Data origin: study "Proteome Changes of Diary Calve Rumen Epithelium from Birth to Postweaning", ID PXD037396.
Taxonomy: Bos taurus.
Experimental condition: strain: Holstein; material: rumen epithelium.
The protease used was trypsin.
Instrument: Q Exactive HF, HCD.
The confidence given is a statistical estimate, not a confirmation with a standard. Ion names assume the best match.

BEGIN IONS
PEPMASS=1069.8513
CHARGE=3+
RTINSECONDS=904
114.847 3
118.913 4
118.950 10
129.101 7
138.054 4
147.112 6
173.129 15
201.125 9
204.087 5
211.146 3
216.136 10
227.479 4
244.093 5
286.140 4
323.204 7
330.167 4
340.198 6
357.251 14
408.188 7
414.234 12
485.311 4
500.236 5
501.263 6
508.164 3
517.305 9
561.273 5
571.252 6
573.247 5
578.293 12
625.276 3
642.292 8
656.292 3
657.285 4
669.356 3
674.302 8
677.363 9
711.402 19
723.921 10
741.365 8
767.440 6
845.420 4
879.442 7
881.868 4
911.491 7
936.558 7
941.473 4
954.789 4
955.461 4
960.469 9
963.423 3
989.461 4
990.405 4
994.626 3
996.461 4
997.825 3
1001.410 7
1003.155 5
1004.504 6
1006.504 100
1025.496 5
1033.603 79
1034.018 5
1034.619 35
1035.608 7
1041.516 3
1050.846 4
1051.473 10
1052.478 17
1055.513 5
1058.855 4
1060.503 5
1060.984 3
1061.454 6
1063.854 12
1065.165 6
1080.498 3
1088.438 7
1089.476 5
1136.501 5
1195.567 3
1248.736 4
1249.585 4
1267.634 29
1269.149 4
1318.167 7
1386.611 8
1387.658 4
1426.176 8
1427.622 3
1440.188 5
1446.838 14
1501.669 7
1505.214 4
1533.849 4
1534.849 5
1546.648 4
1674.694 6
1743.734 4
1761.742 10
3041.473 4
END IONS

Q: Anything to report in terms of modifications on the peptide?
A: Affirmative: carbamidomethylation on C13.

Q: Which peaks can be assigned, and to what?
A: 147.112 = y1 +K; 357.251 = y3 +PL; 485.311 = y4 +Q; 711.402 = y6 +PE; 936.558 = y8 +PK; 1033.603 = y9 +P; 517.305 = y9^2; 1248.736 = y11 +SK; 1446.838 = y13 +PT; 723.921 = y13^2; 1533.849 = y14 +S; 767.440 = y14^2; 911.491 = y16^2 +C[Carbamidomethyl]Q; 1267.634 = y22^2; 1318.167 = y23^2 +T; 1003.155 = y26^3 +ENE; 201.125 = b2 +SL; 330.167 = b3 +E; 573.247 = b5 +NE; 674.302 = b6 +T; 1386.611 = b12; 1546.648 = b13 +C[Carbamidomethyl]; 1674.694 = b14 +Q; 1761.742 = b15 +S; 1136.501 = b20^2; 1426.176 = b25^2; 129.101 = y1-H2O; 960.469 = y17-NH3^2; 656.292 = b6-H2O; 657.285 = b6-NH3; 996.461 = b9-NH3; 1743.734 = b15-H2O; 173.129 = a2; 1063.854 = precursor-H2O^3; 211.146 = PL internal; 216.136 = SK internal; 244.093 = EN internal; 286.140 = SPT internal; 340.198 = PNK internal; 414.234 = PTSK internal; 677.363 = PPKPEQ internal; 1534.849 = y14 M+1

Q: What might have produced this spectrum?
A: SLENETPNKEEDC[Carbamidomethyl]QSPTSKPPKPEQPLK (confidence 0.99)